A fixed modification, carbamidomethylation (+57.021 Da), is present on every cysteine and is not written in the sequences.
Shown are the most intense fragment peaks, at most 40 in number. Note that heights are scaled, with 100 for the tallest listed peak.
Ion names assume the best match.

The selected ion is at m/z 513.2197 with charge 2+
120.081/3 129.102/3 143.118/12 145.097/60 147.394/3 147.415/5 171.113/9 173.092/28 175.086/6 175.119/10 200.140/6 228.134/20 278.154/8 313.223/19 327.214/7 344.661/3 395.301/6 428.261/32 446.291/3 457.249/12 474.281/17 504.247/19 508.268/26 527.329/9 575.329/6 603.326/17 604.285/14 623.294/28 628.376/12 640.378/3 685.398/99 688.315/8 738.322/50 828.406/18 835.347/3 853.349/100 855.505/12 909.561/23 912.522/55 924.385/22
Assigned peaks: 175.12 (y1 +R), 508.27 (y3 +WF), 623.29 (y4 +D), 738.32 (y5 +N(deam)), 853.35 (y6 +D), 924.39 (y7 +A), 173.09 (b2 +TA), 145.10 (a2), 120.08 (F immonium)
Call: TADN(deam)DWFR 0.99
Elemental formula: C45H60N12O16 | Calculated monoisotopic mass: 1024.4250 Da | Error: -0.2 ppm | Explained intensity: 41% | Organism: Trichoplusia ni | Observed mass: 1024.425 Da

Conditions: Species in the dataset: Spodoptera frugiperda and Trichoplusia ni. Sample details: strain: High Five; material: cells; extract: tryptic peptides, high pH reversed-phase prefractionated; method: MaxQuant Andromeda peak list, HCD FTMS. Protein digestion was performed with trypsin. Processing: isotope clusters collapsed and converted to charge 1; other peaks left as measured.